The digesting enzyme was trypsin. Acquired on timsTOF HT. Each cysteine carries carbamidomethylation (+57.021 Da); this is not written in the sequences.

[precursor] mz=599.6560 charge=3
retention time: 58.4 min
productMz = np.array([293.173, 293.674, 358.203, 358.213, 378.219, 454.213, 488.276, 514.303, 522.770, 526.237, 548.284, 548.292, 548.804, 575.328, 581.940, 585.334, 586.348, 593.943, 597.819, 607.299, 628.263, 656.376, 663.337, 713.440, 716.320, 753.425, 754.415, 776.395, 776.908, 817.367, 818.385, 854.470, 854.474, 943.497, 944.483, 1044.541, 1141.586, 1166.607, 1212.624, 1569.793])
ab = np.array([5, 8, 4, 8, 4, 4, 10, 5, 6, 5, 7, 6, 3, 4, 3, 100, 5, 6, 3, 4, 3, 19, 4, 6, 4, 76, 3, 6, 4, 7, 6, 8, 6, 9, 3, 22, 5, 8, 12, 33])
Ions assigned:
y4	488.276
y5	585.334
y5^2+	293.173
y6	656.376
y7	753.425
y8	854.474
y12^2+	663.337
y14	1569.793
b6	713.440
b8	943.497
b9	1044.541
b9^2+	522.770
b10	1141.586
b11	1212.624
y14-H2O^2+	776.395
b11-H2O^2+	597.819
internal PFL	358.213
internal PFLQN(+0.98)D	716.320
Best hit: VKPFLQN(+0.98)DTPAPAIER
Estimated confidence: good
Other candidates: none in contention
Modifications: deamidation on N7; Molecular formula: C81H129N21O25; Precursor error: -0.4 ppm; Explained intensity: 75%; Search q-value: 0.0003; Observed mass: 1795.946 Da; Order not shown by the fragments: V1-K2, P3-F4, L5-Q6, N7-D8, A13-R16